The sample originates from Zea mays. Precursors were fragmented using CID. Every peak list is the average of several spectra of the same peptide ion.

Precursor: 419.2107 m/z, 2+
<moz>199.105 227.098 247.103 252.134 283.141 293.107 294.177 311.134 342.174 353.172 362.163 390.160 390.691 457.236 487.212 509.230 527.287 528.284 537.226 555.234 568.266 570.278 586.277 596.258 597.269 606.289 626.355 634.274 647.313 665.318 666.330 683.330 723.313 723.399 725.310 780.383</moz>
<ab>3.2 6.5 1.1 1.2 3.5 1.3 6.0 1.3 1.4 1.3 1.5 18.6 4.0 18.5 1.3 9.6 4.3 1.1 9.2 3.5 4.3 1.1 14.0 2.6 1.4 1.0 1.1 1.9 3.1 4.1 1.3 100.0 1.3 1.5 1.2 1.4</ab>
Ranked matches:
1. GPPEYFK (0.99)
Mods: none | Calculated mass: 836.4069 Da | Backbone bonds with an ion: 5 of 6
Ion assignments:
| m/z | ion |
|---|---|
| 199.105 | int. PE-CO |
| 227.098 | int. PE |
| 252.134 | b3 |
| 283.141 | int. YF-CO |
| 293.107 | int. EY |
| 294.177 | y2 |
| 311.134 | int. YF |
| 342.174 | y5²⁺ |
| 390.160 | int. PEY |
| 390.691 | y6²⁺ |
| 457.236 | y3 |
| 487.212 | int. PPEY |
| 537.226 | int. PEYF |
| 568.266 | y4-H2O |
| 586.277 | y4 |
| 634.274 | int. PPEYF |
| 665.318 | y5-H2O |
| 666.330 | y5-H2O isotope |
| 683.330 | y5 |
| 780.383 | y6 |